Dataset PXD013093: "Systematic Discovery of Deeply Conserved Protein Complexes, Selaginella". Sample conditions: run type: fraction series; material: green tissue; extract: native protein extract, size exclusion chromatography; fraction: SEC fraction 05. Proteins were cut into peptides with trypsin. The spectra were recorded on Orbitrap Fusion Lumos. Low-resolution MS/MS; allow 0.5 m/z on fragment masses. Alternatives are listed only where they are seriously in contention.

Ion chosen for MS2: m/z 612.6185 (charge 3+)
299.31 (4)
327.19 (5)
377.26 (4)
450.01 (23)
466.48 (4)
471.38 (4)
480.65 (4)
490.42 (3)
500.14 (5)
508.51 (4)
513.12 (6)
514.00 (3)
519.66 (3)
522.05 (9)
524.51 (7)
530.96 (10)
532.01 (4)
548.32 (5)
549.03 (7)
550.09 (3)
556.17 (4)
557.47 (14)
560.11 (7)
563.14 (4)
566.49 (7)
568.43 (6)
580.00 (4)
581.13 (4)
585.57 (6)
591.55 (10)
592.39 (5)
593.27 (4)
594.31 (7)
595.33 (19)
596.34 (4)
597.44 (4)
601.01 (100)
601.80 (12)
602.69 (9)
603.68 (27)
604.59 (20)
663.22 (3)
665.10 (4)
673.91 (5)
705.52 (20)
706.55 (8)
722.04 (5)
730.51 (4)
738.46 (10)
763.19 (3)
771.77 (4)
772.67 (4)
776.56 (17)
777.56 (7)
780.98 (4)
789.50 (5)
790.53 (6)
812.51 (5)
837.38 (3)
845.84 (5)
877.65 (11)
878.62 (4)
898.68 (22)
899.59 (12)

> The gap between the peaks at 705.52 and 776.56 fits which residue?
For a gap of 71.04, the match is alanine (A), with residue mass 71.04.

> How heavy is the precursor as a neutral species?
1834.834 Da, i.e. (m/z − 1.00728) × 3.

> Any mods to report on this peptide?
No, nothing to report.

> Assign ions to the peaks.
601.01 b11-H2O(2+), 705.52 y6, 776.56 y7, 557.47 b10-H2O(2+), 877.65 y8, 530.96 b9(2+), 706.55 y6 13C, 777.56 y7 13C, 812.51 b7, 878.62 y8 13C, 377.26 y3, 490.42 y4

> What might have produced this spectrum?
QQDHSESFTASQLTEK - almost certain, 99%

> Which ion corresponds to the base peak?
The ion b11-H2O(2+) accounts for m/z 601.01: the first 11 residues (QQDHSESFTAS), charge 2+ after loss of water.

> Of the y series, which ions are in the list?
y3, y4, y6, y7 and y8.